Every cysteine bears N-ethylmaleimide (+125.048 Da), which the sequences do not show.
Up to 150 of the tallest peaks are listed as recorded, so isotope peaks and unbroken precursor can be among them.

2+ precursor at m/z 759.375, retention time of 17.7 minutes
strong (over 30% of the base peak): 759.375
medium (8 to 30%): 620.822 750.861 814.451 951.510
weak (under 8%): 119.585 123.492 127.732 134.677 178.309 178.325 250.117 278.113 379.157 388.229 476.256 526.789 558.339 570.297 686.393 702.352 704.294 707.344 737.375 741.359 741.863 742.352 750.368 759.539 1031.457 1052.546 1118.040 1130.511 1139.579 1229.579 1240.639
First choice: NYTSTHQQAVVNR
Assignment confidence: 99%
Runners-up: none close
Modified residues: none; Formula: C63H100N22O22; Calculated mass: 1516.7383 Da; Cleavages seen: 11 of 12; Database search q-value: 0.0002; Order not fixed by the main ion series: N12-R13
Labelled peaks: 759.38 precursor^2 | 750.86 precursor-NH3^2 | 814.45 y7 | 620.82 y11^2 | 951.51 y8 | 1240.64 y11 | 1139.58 y10 | 250.12 a2 | 278.11 b2 | 750.37 precursor-H2O^2 | 476.26 y8^2 | 388.23 y3 | 686.39 y6 | 1052.55 y9 | 570.30 y10^2 | 558.34 y5 | 1031.46 b9 | 702.35 y12^2 | 1130.51 b10 | 1229.58 b11 | 379.16 b3 | 704.29 b6 | 526.79 y9^2

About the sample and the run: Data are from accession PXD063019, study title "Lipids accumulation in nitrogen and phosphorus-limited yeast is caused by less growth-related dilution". Species in the dataset: Yarrowia lipolytica and Rhodotorula toruloides. The sample: strain: IFO0880; material: cells; method: label-free data-dependent acquisition, Orbitrap Fusion Lumos. Enzyme used for proteolysis: trypsin. The data were collected using HCD fragmentation.